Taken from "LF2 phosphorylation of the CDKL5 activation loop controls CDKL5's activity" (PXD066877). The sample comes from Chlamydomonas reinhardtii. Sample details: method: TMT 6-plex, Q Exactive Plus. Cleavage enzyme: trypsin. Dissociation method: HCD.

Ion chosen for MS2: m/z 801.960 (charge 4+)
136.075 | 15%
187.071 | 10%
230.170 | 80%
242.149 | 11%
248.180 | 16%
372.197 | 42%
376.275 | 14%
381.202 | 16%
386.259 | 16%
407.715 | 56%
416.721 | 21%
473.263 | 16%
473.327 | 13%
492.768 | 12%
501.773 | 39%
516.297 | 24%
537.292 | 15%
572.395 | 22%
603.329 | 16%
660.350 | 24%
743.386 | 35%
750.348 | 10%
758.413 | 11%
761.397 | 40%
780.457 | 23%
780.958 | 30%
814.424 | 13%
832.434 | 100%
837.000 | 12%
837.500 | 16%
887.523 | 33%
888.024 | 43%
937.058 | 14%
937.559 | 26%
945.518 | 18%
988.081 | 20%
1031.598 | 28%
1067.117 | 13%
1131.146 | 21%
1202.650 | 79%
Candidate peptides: {"(tmt)-AGSASGTAIGAASTVTIK(tmt)PTFVSAVATGPR": "probable, 90%"}
Monoisotopic mass: 3203.7920 Da | Bonds covered: 12 of 29 | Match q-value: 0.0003 | Measured neutral mass: 3203.811 Da
Peak annotations: 832.434 = b8; 230.170 = cleaved tag; 1202.650 = y12; 888.024 = y15^2+i; 761.397 = b7; 743.386 = b7-18; 887.523 = y15^2; 780.958 = y13^2+i; 937.559 = y16^2+i; 516.297 = b4; 660.350 = b6; 780.457 = y13^2; 572.395 = int TIK(tmt); 945.518 = b9; 837.500 = y14^2+i; 603.329 = b5; 937.058 = y16^2; 814.424 = b8-18; 837.000 = y14^2; 758.413 = y8; 242.149 = int AIG